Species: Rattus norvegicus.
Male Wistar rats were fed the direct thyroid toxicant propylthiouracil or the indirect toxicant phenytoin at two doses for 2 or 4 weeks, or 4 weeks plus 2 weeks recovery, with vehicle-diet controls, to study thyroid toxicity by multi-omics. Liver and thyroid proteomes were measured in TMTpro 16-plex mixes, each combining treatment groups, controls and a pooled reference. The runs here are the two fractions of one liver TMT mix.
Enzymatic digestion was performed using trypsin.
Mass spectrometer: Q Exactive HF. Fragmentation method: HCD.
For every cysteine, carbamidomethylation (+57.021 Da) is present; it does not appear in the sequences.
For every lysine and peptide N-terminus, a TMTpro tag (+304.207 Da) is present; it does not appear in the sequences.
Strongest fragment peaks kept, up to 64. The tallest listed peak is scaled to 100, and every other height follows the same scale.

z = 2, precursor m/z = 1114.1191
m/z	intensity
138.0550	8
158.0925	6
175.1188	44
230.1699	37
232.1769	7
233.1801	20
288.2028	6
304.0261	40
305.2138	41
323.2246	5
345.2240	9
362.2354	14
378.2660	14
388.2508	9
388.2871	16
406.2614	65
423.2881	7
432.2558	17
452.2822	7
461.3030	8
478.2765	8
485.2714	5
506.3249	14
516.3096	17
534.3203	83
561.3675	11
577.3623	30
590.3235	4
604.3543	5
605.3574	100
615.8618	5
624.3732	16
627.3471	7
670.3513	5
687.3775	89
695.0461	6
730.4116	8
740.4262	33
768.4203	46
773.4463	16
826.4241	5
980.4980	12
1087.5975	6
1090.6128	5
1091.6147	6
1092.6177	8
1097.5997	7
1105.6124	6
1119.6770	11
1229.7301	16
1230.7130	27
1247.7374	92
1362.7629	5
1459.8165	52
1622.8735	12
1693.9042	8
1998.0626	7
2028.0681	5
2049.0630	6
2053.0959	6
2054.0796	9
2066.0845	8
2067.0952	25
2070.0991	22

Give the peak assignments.
605.3574: b3+; 1247.7374: y9+; 687.3775: y7+; 534.3203: b2+; 406.2614: b1+; 1459.8165: y11+; 768.4203: b4+; 175.1188: y1+; 305.2138: tag ion; 740.4262: a4+; 577.3623: a3+; 1230.7130: y9-NH3+; 516.3096: b2-H2O+; 432.2558: y4+; 1229.7301: y9-H2O+; 773.4463: internal PDQK; 624.3732: y9++; 378.2660: a1+; 506.3249: a2+; 980.4980: b6+; 1622.8735: y12+; 561.3675: internal QK; 1119.6770: y8+; 345.2240: y3+; 730.4116: y11++; 1693.9042: y13+; 158.0925: y1-NH3+; 288.2028: y2+; 1105.6124: prec-NH3++; 670.3513: y7-NH3+; 1362.7629: y10+; 615.8618: y9-NH3++; 590.3235: y6+

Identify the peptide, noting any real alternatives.
1. TQAYPDQKPGTSGLR, very high, 99%

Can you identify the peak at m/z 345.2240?
The ion y3+ accounts for m/z 345.2240: the last 3 residues (GLR), charge 1+.